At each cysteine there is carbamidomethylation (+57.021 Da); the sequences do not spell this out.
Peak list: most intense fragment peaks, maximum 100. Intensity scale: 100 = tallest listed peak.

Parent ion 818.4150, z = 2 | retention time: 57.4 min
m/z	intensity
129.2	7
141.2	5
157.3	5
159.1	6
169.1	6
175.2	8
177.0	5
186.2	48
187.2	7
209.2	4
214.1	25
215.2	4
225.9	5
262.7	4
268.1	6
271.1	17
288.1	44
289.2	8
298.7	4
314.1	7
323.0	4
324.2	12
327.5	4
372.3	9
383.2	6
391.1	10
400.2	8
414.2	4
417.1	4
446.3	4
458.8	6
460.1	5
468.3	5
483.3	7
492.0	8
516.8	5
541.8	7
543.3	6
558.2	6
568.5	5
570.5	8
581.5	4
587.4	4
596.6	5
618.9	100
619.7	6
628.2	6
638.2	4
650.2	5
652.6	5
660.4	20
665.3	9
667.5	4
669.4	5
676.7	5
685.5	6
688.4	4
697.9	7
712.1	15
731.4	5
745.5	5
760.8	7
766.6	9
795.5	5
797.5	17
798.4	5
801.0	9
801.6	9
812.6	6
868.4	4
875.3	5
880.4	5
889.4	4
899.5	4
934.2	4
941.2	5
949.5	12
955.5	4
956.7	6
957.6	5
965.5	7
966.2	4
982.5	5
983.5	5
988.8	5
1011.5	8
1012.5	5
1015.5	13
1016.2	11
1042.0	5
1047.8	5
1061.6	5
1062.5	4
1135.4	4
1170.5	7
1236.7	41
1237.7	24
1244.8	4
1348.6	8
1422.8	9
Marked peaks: 159.1: imm W, 175.2: y1, 186.2: a2, 214.1: b2, 271.1: b3, 288.1: y2, 372.3: a4, 383.2: b4-NH3, 400.2: b4, 570.5: y10²⁺, 618.9: y11²⁺, 660.4: y5, 712.1: y13²⁺, 797.5: y6, 798.4: y6 isotope, 1011.5: y8, 1012.5: y8 isotope, 1236.7: y11, 1237.7: y11 isotope, 1422.8: y13
What it could be:
1. NVGEPGATLHWADLR (99%)
Elemental formula: C72H110N22O22; Theoretical neutral mass: 1634.8165 Da; Precursor mass error: -0.6 ppm; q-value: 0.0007

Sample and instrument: Taxon: Methylorubrum extorquens PA1. Experimental condition: strain: PA1; material: bacterial cells. Digestion enzyme: trypsin. Instrument = Orbitrap Fusion; fragmentation = HCD. MS2 resolution: low (0.5 m/z tolerance).